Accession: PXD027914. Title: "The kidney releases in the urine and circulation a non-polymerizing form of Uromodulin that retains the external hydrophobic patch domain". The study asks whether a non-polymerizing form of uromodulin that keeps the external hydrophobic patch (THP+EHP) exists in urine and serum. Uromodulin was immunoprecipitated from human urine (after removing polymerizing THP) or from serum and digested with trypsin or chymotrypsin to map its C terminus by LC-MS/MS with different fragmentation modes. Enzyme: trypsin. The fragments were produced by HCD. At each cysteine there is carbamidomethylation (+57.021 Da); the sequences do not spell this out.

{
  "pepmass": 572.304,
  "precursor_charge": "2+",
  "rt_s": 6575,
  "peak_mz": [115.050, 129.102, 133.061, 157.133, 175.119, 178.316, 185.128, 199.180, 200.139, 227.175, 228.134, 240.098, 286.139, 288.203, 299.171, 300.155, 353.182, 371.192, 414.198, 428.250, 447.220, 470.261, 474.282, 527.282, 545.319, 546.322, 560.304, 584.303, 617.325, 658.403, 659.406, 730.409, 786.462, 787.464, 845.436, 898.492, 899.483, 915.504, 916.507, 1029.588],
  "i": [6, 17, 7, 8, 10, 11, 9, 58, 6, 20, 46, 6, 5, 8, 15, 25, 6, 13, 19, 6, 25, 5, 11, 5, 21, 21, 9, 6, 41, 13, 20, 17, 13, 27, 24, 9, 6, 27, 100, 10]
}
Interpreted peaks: 133.061: y1 +N; 447.220: y4 +KEG; 560.304: y5 +L; 617.325: y6 +G; 730.409: y7 +L; 845.436: y8 +D; 115.050: b1 +(+43.01)-A; 228.134: b2 +L; 299.171: b3 +A; 414.198: b4 +D; 527.282: b5 +L; 584.303: b6 +G; 200.139: a2; 286.139: internal-DLG; 300.155: internal-LAD; 428.250: internal-GLKE
Proposed peptide: (+43.01)-ALADLGLKEGN
Posterior probability: 90%
Competing matches: n/a
Intensity explained: 37%
Bond coverage: 8 of 10
Precursor neutral mass: 1142.593 Da
Order taken from the database: K8-G10